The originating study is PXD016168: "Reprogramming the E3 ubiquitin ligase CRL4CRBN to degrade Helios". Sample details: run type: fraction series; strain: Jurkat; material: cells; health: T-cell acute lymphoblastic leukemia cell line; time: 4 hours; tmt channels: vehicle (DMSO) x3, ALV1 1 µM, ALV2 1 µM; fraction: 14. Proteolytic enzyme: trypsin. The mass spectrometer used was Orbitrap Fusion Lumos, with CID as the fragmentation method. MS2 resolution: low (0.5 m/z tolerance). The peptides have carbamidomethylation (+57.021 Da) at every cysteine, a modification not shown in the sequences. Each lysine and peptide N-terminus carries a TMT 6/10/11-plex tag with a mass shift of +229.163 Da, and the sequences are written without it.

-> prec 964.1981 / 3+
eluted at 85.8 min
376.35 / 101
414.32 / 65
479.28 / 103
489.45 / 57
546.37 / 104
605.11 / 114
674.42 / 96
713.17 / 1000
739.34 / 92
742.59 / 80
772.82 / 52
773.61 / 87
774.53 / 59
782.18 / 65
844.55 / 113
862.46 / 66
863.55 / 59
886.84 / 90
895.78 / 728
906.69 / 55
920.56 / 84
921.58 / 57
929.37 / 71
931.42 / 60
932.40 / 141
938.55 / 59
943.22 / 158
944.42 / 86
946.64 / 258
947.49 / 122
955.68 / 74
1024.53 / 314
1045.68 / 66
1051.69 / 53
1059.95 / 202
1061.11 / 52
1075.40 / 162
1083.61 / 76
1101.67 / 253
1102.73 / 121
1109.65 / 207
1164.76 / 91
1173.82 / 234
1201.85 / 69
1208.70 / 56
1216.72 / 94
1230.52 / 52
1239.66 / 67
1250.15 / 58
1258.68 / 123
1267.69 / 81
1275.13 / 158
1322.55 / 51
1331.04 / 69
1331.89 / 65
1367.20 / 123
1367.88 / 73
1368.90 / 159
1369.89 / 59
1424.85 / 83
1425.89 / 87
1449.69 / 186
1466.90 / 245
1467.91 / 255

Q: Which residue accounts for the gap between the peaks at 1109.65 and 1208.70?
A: Peak-to-peak difference 99.05; matches valine (V), residue mass 99.07.

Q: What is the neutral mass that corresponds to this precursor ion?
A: 2889.572 Da, found by subtracting 1.00728 from the m/z and multiplying the difference by 3.

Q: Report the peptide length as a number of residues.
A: Peptide length = 22 residues.

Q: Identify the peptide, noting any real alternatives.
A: LAAQENRPVTDHLDEQAVQGLK
Certainty: high
Not ruled out: -

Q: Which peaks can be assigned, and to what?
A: 376.35 -> y1; 489.45 -> y2; 546.37 -> y3; 674.42 -> y4; 773.61 -> y5; 844.55 -> y6; 1101.67 -> y8; 1216.72 -> y9; 1466.90 -> y11; 1075.40 -> y17^2; 1275.13 -> y21^2; 414.32 -> b2; 742.59 -> b5; 1109.65 -> b8; 1208.70 -> b9; 605.11 -> b9^2; 1424.85 -> b11; 713.17 -> b11^2; 895.78 -> b14^2; 1059.95 -> b17^2; 1201.85 -> b20^2; 955.68 -> y7-17; 1083.61 -> y8-18; 1102.73 -> y8 isotope; 1425.89 -> b11 isotope; 1467.91 -> y11 isotope

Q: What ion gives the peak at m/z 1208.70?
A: The peak at m/z 1208.70 comes from b9, that is, the first 9 residues (LAAQENRPV), charge 1+.

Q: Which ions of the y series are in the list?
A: y1, y2, y3, y4, y5, y6, y8, y9, y11, y17 and y21.

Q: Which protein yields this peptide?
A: Tubulin-specific chaperone D (TBCD, Q9BTW9), residues 635 to 656.